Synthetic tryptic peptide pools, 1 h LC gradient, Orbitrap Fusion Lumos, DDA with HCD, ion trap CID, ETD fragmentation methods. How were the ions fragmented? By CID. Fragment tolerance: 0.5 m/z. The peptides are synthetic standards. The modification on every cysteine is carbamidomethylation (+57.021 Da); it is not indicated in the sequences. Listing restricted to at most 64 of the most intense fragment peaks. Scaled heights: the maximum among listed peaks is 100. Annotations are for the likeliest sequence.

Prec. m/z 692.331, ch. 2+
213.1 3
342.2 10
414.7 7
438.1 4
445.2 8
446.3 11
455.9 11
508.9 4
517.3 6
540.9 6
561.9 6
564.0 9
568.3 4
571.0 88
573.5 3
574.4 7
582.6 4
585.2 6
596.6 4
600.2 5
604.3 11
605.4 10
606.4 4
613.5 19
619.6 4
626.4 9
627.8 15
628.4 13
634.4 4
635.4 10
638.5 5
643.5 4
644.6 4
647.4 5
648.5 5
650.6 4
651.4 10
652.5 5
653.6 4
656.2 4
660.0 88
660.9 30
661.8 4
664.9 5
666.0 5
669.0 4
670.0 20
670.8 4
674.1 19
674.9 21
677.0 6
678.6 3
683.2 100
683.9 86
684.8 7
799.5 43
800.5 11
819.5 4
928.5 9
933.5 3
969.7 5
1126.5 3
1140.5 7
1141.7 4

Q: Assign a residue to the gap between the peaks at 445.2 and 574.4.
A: A difference of 129.2 is observed; it matches glutamate (E), residue mass 129.0.

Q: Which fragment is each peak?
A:
438.1 b4-H2O
445.2 y4
455.9 b4 or y8-H2O 2+
568.3 b5-NH3
571.0 y10 2+
574.4 y5
585.2 b5
627.8 y11 2+
683.2 parent-H2O 2+
799.5 y7
800.5 y7 isotope
928.5 y8
1140.5 y10
1141.7 y10 isotope

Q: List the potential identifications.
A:
1) ENPDEPKEGVNR (99%)

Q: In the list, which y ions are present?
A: y4, y5, y7, y8, y10 and y11.

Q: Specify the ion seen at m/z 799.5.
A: The peak at m/z 799.5 comes from y7, that is, the last 7 residues (PKEGVNR), charge 1+.

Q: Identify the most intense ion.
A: You are looking at parent-H2O 2+ at m/z 683.2, which corresponds to the whole peptide after loss of water.

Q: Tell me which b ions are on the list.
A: b5.